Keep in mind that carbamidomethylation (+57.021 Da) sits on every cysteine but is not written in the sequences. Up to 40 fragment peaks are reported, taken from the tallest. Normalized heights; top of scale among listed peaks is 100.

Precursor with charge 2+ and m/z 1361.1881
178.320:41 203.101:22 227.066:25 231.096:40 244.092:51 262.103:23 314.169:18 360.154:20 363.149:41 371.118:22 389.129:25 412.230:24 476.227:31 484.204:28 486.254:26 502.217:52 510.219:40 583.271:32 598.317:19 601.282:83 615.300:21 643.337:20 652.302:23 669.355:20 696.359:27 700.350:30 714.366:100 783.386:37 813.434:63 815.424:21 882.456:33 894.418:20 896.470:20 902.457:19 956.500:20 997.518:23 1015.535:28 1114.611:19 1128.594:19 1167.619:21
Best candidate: VIDDSALVSLTASSIQNILEAAFTEN
Posterior probability: 90%
Modified residues: none; Chemical formula: C118H193N29O44; Error: -5.1 ppm; Share of listed intensity explained: 51%; Backbone bonds with an ion: 7 of 25; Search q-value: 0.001; Residues whose order the peaks leave open: V1-A6, S9-I18, L19-A22, E25-N26
Ions assigned:
178.320 41 none
203.101 22 internal TE-CO
227.066 25 none
231.096 40 internal TE
244.092 51 y2-H2O
262.103 23 y2
314.169 18 internal LEA
360.154 20 none
363.149 41 y3
371.118 22 none
389.129 25 internal DDSA
412.230 24 none
476.227 31 none
484.204 28 none
486.254 26 none
502.217 52 none
510.219 40 y4
583.271 32 b6-H2O
598.317 19 none
601.282 83 b6
615.300 21 none
643.337 20 none
652.302 23 none
669.355 20 none
696.359 27 b7-H2O
700.350 30 none
714.366 100 b7
783.386 37 none
813.434 63 b8
815.424 21 none
882.456 33 b9-H2O
894.418 20 y8
896.470 20 none
902.457 19 none
956.500 20 none
997.518 23 none
1015.535 28 none
1114.611 19 none
1128.594 19 none
1167.619 21 b12-H2O

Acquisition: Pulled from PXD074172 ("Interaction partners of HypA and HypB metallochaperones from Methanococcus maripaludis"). Sample species: Methanococcus maripaludis. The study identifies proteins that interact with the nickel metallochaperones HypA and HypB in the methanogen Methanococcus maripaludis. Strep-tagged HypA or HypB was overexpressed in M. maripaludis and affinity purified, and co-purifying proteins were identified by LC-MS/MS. The sample: material: Strep-Tactin affinity-purified protein complexes. Peptides were produced with trypsin as the protease. Instrument used: Orbitrap Fusion Lumos.